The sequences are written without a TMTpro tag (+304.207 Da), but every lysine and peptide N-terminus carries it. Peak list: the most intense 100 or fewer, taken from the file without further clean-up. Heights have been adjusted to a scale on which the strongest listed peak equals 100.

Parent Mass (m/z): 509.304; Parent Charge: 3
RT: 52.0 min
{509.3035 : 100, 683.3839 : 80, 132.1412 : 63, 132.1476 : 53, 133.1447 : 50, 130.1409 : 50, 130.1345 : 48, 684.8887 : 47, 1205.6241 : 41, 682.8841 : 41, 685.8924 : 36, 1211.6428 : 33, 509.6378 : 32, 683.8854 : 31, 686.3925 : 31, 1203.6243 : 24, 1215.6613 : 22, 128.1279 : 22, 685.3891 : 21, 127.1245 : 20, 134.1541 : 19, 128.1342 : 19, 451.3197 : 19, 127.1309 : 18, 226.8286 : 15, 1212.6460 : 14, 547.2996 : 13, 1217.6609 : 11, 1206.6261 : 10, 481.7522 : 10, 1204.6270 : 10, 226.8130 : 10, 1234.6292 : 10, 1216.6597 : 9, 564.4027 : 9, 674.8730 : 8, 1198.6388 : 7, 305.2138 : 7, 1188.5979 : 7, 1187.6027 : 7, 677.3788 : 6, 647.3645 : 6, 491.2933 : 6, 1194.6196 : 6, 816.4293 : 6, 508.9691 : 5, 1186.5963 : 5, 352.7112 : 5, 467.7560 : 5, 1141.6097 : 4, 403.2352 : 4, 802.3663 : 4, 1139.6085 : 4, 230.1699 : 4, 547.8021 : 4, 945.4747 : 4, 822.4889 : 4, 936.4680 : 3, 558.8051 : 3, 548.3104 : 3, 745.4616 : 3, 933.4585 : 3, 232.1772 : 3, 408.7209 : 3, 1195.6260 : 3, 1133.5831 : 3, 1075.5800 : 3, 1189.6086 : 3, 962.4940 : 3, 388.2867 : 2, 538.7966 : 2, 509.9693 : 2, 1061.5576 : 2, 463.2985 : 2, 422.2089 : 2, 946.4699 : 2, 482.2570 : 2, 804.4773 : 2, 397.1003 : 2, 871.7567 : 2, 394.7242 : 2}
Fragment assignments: prec^3 (509.3035), reporter ion (132.1412), reporter ion (132.1476), reporter ion (133.1447), reporter ion (130.1409), reporter ion (130.1345), prec^3 iso1 (509.6378), reporter ion (128.1279), reporter ion (127.1245), reporter ion (134.1541), reporter ion (128.1342), y1 (451.3197), reporter ion (127.1309), b5^2 (481.7522), y2 (564.4027), cleaved tag (305.2138), b1 (491.2933), b4-NH3 (816.4293), b3^2 (352.7112), y4-NH3^2 (403.2352), b5-NH3 (945.4747), y4 (822.4889), b2 (548.3104), b4-NH3^2 (408.7209), b6 (1075.5800), b5 (962.4940), prec^3 iso2 (509.9693), a1 (463.2985), b5-NH3 iso1 (946.4699), b5^2 iso1 (482.2570), y4-H2O (804.4773)
Sequences that fit:
1) WGREEIK, probability 0.90
Modifications: only the fixed ones | Bonds covered: 5 of 6 | Protein: Adenosylhomocysteinase (ahcY, Q6MNC0) | Location: 43-49 | Measured neutral mass: 1524.890 Da | Residues whose order the peaks leave open: none

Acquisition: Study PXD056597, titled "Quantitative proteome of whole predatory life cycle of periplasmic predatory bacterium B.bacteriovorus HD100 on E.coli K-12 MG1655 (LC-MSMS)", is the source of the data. Taxon: Bdellovibrio bacteriovorus HD100. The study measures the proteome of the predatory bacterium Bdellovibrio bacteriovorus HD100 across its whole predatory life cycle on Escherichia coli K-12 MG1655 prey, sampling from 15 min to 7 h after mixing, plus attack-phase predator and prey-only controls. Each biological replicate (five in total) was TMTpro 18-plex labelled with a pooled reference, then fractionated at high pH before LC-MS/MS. Experimental condition: strain: HD100 and K-12 MG1655; material: cell pellet; genotype: wild type; medium: Ca/HEPES buffer. Peptides were generated by digestion with trypsin. What were the spectra measured on? Orbitrap Fusion Lumos.